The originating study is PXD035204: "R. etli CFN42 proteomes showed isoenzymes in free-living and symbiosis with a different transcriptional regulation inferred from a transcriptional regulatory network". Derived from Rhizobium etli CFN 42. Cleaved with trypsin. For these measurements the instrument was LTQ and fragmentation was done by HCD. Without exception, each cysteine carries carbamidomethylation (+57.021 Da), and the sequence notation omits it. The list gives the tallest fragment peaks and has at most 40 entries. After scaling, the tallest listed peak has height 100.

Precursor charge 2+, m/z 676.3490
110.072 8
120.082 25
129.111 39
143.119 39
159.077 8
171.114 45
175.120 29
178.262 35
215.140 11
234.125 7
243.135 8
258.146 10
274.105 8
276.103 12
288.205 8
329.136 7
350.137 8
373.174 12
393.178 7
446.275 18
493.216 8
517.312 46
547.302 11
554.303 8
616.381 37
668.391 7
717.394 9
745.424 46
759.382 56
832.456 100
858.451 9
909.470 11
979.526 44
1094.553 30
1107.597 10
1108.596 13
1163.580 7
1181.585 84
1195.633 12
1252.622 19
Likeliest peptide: VASDFSEVASAIR
Probability correct: 0.99
Share of listed intensity explained: 68%
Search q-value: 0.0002
Protein: CpaC pilus assembly Q protein (pilQ, Q2K0U6)
Position in protein: 117-129
Organism: Rhizobium etli
Precursor neutral mass: 1350.683 Da
Fragment assignments:
- immonium F, 120.082
- a2, 143.119
- internal-AS, 159.077
- b2, 171.114
- y1, 175.120
- b3, 258.146
- internal-ASD, 274.105
- y2, 288.205
- internal-SDF, 350.137
- b4, 373.174
- y4, 446.275
- y5, 517.312
- y6, 616.381
- y7, 745.424
- y8, 832.456
- y9, 979.526
- y10, 1094.553
- y11-H2O, 1163.580
- y11, 1181.585
- y12, 1252.622